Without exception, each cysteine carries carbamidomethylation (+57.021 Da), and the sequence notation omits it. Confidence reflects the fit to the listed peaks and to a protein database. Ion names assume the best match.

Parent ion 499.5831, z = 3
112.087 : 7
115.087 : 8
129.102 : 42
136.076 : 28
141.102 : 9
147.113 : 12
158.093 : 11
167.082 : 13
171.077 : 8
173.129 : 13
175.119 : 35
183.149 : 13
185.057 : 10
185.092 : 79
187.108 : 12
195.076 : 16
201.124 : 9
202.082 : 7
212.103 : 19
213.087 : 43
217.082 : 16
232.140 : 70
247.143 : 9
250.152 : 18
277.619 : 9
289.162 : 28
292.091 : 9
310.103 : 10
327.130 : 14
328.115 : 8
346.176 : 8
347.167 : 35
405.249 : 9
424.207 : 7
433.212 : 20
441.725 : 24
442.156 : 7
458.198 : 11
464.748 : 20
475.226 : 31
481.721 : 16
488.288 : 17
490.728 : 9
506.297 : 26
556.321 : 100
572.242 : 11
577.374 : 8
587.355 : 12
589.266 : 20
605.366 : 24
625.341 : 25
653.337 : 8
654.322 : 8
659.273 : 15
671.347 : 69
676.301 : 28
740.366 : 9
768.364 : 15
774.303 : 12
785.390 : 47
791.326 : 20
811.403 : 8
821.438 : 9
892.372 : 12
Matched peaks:
175.119: y1
232.140: y2
347.167: y3
475.226: y4
589.266: y5
676.301: y6
791.326: y7
892.372: y8
405.249: b3
506.297: b4
605.366: b5
821.438: b7
158.093: y1-NH3
458.198: y4-NH3
572.242: y5-NH3
659.273: y6-NH3
774.303: y7-NH3
488.288: b4-H2O
587.355: b5-H2O
577.374: a5
112.087: imm R-NH3
136.076: imm Y
Call: KIYTVTDSNQDGR
Confidence: confident, 99%
Mods: none; Molecular formula: C62H101N19O24; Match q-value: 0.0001; Protein's organism: Myxococcus xanthus

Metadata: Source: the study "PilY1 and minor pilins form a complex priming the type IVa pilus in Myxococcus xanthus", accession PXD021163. The biological material was derived from Myxococcus xanthus DK 1622. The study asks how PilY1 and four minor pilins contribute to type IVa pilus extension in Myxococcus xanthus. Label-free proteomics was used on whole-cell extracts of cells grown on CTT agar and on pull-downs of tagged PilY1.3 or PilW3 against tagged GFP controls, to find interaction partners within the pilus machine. Sample details: strain: DK1622 derivative. The protease used was trypsin. Which instrument? Q Exactive.